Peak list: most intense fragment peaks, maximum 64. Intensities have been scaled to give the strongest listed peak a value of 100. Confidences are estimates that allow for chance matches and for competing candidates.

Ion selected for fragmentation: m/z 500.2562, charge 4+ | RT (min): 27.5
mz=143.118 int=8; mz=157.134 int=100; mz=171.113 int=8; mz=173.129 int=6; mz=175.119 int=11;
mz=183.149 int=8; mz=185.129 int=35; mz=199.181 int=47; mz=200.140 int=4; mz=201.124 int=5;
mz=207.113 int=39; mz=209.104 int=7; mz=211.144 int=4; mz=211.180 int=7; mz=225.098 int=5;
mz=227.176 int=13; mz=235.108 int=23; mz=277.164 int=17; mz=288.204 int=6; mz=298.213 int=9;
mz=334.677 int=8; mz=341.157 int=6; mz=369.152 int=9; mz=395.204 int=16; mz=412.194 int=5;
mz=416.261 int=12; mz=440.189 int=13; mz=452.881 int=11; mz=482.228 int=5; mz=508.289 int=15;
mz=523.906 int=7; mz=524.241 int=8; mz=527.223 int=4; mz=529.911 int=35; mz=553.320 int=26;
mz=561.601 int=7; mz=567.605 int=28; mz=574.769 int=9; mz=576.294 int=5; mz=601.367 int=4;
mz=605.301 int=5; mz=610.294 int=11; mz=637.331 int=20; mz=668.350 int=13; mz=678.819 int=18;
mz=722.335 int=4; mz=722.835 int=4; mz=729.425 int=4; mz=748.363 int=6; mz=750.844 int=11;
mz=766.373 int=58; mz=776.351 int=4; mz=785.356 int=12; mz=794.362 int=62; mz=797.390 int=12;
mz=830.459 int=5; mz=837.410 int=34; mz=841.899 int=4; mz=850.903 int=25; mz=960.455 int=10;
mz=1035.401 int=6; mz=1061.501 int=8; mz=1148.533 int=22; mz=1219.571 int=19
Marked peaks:
| m/z | ion |
|---|---|
| 175.119 | y1 +R |
| 288.204 | y2 +L |
| 416.261 | y3 +Q |
| 553.320 | y4 +H |
| 277.164 | y4(2+) |
| 668.350 | y5 +D |
| 334.677 | y5(2+) |
| 797.390 | y6 +E |
| 960.455 | y7 +Y |
| 1061.501 | y8 +T |
| 1148.533 | y9 +S |
| 574.769 | y9(2+) |
| 1219.571 | y10 +A |
| 610.294 | y10(2+) |
| 678.819 | y11(2+) +H |
| 452.881 | y11(3+) |
| 722.335 | y12(2+) +S |
| 750.844 | y13(2+) +G |
| 794.362 | y14(2+) +S |
| 529.911 | y14(3+) |
| 850.903 | y15(2+) +L |
| 567.605 | y15(3+) |
| 605.301 | y16(3+) +I |
| 185.129 | b2 +AI |
| 298.213 | b3 +I |
| 785.356 | y14-18(2+) |
| 841.899 | y15-18(2+) |
| 157.134 | a2 |
| 173.129 | internal LS-28 |
| 199.181 | internal II-28 |
| 201.124 | internal LS |
| 209.104 | internal HA |
| 225.098 | internal SH |
| 227.176 | internal II |
| 369.152 | internal SGSH |
| 722.835 | y12(2+) 13C |
Match: AIILSGSHASTYEDHQLR
Posterior probability: 99%
Modifications: none; Formula: C86H136N26O29; Calculated mass: 1996.9967 Da; Error: -0.5 ppm; Bonds covered: 16 of 17; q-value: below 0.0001; Protein: GMP synthase [glutamine-hydrolyzing] (guaA, Q0KA43); Position in protein: 48-65

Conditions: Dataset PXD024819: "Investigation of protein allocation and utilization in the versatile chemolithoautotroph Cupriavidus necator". Species sampled: Cupriavidus necator H16. Experimental condition: strain: H16 (DSM 428); genome: GCA_000009285.2; material: whole cells; setting: chemostat steady state; medium: minimal medium, ammonium limitation (fructose carbon source); dilution rate: 0.25 per hour. For digestion, trypsin was used. The instrument was Q Exactive HF, and the fragmentation method was HCD.